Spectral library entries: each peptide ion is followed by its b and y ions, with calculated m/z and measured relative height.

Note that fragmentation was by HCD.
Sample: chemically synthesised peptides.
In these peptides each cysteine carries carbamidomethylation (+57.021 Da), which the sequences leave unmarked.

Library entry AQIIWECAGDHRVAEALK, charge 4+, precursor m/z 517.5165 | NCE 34
147.1128 585 y1
200.1030 999 b2
260.1969 135 y2
313.1870 338 b3
331.2340 143 y3
389.5474 40 y11^3
393.7452 41 y7^2
426.2711 80 b4
462.2747 619 y8^2
479.8946 96 b12^3
547.9316 97 y14^3
548.2989 309 y10^2
583.8174 414 y11^2
663.8328 834 y12^2
719.3383 370 b12^2
728.3541 852 y13^2
741.3930 69 b6
804.3910 80 b14^2
821.3937 793 y14^2
877.9358 175 y15^2
923.5421 204 y8

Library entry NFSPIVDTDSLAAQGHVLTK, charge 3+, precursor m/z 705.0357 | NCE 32
147.1128 341 y1
248.1605 147 y2
262.1186 999 b2
349.1506 278 b3
361.2445 121 y3
460.3130 74 y4
654.3933 329 y6
777.9097 112 y15^2
782.4519 153 y7
853.4890 449 y8
882.9781 378 y17^2
924.5261 642 y9
933.4733 151 b18^2
1124.6422 117 y11
1340.7168 144 y13
1455.7438 421 y14
1554.8123 152 y15

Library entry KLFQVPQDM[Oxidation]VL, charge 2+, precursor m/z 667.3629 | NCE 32
132.1019 49 y1
231.1703 156 y2
242.1863 54 b2
357.2209 8 b6^2
378.2057 29 y3
478.7636 127 b8^2
493.2327 24 y4
517.3133 104 b4
552.2813 101 b9^2
601.8156 12 b10^2
616.3817 999 b5
621.2913 12 y5
713.4344 44 b6
718.3440 661 y6
817.4124 59 y7
841.4930 112 b7
956.5200 324 b8
1103.5554 312 b9
1202.6238 47 b10

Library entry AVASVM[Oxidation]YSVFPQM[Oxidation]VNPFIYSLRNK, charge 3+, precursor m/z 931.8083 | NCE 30
147.1128 79 y1
171.1128 999 b2
242.1499 484 b3
261.1557 43 y2
329.1819 454 b4
417.2568 110 y3
428.2504 96 b5
530.3409 85 y4
569.3244 253 y9^2
575.2858 146 b6
617.3729 444 y5
626.3458 102 y10^2
738.3491 89 b7
749.3978 63 y12^2
780.4363 805 y6
825.3811 49 b8
861.9534 913 y14^2
893.5203 253 y7
924.4495 64 b9
935.4876 579 y15^2
985.0219 105 y16^2
1028.5378 208 y17^2
1040.5887 109 y8
1071.5179 101 b10
1110.0696 149 y18^2
1137.6415 809 y9
1183.5873 131 y19^2
1251.6844 432 y10
1350.7528 180 y11
1497.7882 75 y12
1625.8468 56 y13
1722.8995 187 y14